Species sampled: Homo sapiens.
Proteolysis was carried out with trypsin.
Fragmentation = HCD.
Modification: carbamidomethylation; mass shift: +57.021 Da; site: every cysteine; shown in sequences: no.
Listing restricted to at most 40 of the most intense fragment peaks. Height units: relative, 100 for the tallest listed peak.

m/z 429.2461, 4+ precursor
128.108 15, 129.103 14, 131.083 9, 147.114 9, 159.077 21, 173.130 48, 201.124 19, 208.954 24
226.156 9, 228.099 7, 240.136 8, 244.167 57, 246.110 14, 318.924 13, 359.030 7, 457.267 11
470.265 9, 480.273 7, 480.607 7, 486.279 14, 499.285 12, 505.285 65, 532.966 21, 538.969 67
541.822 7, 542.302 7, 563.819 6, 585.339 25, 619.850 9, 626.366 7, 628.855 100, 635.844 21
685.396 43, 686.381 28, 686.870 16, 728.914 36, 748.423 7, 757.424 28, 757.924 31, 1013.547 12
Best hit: VTGSLSSAKRKEPEPK
Match probability: 99%
Chemical formula: C73H128N22O25; Monoisotopic mass: 1712.9421 Da; Matched intensity: 77%; Cleavages seen: 10 of 15; Source protein: Flap endonuclease 1 (FEN1, P39748); Organism: Homo sapiens; Precursor neutral mass: 1712.955 Da; Order not fixed by the main ion series: A8-E12, P13-E14
Identified fragments:
y11++	628.855
y15+++	538.969
y14+++	505.285
y2	244.167
a2	173.130
y12++	685.396
y13++	728.914
y14++ iso1	757.924
y14++	757.424
y10++	585.339
int(TG)	159.077
b2	201.124
int(TGS)	246.110
y1-H2O	129.103
y13+++	486.279
y12+++	457.267
y11-H2O++	619.850
y1	147.114
y4	470.265
int(TG-CO)	131.083
y2-H2O	226.156
b3-H2O	240.136
int(TGS-H2O)	228.099
y9++	541.822
y14-H2O++	748.423